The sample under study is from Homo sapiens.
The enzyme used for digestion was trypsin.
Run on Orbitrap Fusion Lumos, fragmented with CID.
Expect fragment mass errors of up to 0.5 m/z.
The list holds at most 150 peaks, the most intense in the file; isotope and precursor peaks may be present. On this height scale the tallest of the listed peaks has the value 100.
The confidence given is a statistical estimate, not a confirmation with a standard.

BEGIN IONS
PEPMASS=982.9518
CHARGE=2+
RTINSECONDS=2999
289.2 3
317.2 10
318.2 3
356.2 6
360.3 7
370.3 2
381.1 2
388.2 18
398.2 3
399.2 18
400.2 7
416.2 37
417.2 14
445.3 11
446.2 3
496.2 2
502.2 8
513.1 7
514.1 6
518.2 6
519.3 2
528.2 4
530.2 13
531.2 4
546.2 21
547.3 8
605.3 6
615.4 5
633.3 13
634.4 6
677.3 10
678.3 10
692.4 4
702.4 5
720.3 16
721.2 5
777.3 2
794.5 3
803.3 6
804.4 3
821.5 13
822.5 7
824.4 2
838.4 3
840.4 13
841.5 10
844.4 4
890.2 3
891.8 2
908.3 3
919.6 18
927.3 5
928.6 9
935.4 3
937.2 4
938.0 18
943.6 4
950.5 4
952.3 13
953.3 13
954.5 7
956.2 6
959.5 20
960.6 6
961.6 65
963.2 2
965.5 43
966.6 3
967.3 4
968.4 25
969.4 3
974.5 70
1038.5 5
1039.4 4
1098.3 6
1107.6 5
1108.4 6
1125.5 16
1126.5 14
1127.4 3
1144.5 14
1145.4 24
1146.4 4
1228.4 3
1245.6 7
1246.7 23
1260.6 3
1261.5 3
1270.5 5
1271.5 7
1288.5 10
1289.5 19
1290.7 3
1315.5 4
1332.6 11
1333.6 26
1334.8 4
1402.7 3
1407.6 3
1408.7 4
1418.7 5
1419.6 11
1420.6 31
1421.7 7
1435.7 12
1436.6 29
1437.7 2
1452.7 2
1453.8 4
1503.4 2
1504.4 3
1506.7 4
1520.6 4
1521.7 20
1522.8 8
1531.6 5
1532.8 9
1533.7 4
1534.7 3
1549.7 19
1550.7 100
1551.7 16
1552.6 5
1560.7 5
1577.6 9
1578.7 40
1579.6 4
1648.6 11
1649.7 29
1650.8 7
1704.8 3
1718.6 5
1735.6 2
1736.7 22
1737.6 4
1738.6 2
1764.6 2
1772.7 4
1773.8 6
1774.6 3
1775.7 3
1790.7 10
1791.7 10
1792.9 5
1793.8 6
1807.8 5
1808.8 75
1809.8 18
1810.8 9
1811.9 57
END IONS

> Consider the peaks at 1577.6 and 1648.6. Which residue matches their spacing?
Gap 71.0: alanine (A), residue mass 71.0.

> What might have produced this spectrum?
(tmt)-SAGTSSTC(cam)GSYFNPGSR
Chance of being right: 99%
Close rivals: nothing close

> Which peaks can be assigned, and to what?
416.2 -> y4 | 530.2 -> y5 | 677.3 -> y6 | 840.4 -> y7 | 927.3 -> y8 | 1144.5 -> y10 | 1245.6 -> y11 | 1332.6 -> y12 | 1419.6 -> y13 | 1520.6 -> y14 | 1577.6 -> y15 | 1648.6 -> y16 | 317.2 -> b1 | 388.2 -> b2 | 445.3 -> b3 | 546.2 -> b4 | 633.3 -> b5 | 720.3 -> b6 | 821.5 -> b7 | 1038.5 -> b9 | 1125.5 -> b10 | 1288.5 -> b11 | 1435.7 -> b12 | 1549.7 -> b13 | 1790.7 -> b16 | 398.2 -> y4-H2O | 399.2 -> y4-NH3 | 1315.5 -> y12-NH3 | 1560.7 -> y15-NH3 | 370.3 -> b2-H2O | 528.2 -> b4-H2O | 615.4 -> b5-H2O | 702.4 -> b6-H2O | 803.3 -> b7-H2O | 1107.6 -> b10-H2O | 1270.5 -> b11-H2O | 1531.6 -> b13-H2O | 1532.8 -> b13-NH3 | 1772.7 -> b16-H2O | 1773.8 -> b16-NH3 | 289.2 -> a1 | 360.3 -> a2 | 518.2 -> a4 | 605.3 -> a5 | 692.4 -> a6 | 1521.7 -> a13 | 400.2 -> y4-NH3 isotope | 446.2 -> b3 isotope | 531.2 -> y5 isotope | 547.3 -> b4 isotope | 634.4 -> b5 isotope | 721.2 -> b6 isotope | 804.4 -> b7-H2O isotope | 1533.7 -> b13-NH3 isotope | 1774.6 -> b16-NH3 isotope | 1791.7 -> b16 isotope

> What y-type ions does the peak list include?
y4, y5, y6, y7, y8, y10, y11, y12, y13, y14, y15 and y16.

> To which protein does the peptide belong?
Pancreatic alpha-amylase (AMY2A, P04746), residues 123 to 139 (shared; other genes: 2).